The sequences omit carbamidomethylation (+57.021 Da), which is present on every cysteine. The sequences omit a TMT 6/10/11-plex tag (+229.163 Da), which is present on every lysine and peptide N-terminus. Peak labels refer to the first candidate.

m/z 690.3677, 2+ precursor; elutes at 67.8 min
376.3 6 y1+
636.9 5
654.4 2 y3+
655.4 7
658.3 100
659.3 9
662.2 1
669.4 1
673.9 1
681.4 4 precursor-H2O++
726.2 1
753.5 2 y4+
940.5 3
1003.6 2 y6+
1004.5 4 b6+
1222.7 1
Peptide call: M(ox)SYVYDK
Match confidence: 0.90
PTMs: oxidation on M1
Elemental formula: C57[13C]8H100N10[15N]2O18S
Calculated monoisotopic mass: 1378.7208 Da
Neutral mass: 1378.721 Da
Residues whose order the peaks leave open: S2-Y3, Y5-D6

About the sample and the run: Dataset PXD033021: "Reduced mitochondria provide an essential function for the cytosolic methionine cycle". The material is from Paratrimastix pyriformis. Sample details: material: cells; tmt channels: differential centrifugation subcellular fractions (LOPIT). Digestion was done with trypsin. MS/MS on Orbitrap Fusion, fragmentation by CID. MS2 resolution: low (0.5 m/z tolerance).